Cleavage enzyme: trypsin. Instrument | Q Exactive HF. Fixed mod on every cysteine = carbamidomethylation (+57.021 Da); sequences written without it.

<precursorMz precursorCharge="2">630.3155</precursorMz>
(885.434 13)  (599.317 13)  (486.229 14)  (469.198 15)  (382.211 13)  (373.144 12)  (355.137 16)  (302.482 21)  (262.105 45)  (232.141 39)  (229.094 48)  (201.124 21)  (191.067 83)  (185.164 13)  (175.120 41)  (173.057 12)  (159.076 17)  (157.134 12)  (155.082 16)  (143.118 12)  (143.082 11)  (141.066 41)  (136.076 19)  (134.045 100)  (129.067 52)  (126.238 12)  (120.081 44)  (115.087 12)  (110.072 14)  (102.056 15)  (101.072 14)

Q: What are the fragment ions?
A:
int. GA-CO	101.072
int. AA-CO	115.087
int. GA	129.067
y(1)	134.045
int. AS-H2O	141.066
int. AA	143.082
int. AS	159.076
y(2)-H2O	173.057
y(2)	191.067
int. SL	201.124
b(2)	229.094
y(3)	262.105
b(4)-H2O	355.137
b(4)	373.144
b(5)-NH3	469.198
b(5)	486.229
b(6)	599.317
b(10)	885.434

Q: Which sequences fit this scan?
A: NNSGIIGAASLAGD
Estimated confidence: 99%

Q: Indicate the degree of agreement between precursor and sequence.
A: The m/z should be 630.3149 in theory, so the error is +0.9 ppm.